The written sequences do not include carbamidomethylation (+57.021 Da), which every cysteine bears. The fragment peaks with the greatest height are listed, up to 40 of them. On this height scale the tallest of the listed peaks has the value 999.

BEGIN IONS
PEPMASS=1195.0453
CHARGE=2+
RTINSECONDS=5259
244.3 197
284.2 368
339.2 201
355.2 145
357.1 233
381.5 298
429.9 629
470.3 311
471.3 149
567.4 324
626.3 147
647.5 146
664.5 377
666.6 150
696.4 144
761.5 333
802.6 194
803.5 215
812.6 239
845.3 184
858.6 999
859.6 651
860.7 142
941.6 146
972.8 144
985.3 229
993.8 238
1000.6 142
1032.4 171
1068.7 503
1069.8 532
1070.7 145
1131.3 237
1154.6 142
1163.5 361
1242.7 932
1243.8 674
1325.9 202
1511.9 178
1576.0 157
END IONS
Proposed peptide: ELNYFM(ox)WM(ox)PGFEWRPEPK (secure)
Theoretical neutral mass: 2388.0707 Da
Share of listed intensity explained: 30%
Bond coverage: 9 of 17
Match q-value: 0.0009
Taxon: Toxoplasma gondii
Precursor neutral mass: 2388.076 Da
Order taken from the database: E1-N3, Y4-M6, P9-F11, P15-E16, P17-K18
Labelled peaks:
y2 244.3
y4 470.3
y5 626.3
y6 812.6
y7 941.6
y10 1242.7
y12 1576.0
b3 357.1
b7 1000.6
y3-H2O 355.2
b3-H2O 339.2
y10 isotope 1243.8

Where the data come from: The biological source of the sample is Toxoplasma gondii. Digestion of the proteins employed trypsin. Instrument for these spectra: Orbitrap Eclipse. Expect fragment mass errors of up to 0.5 m/z.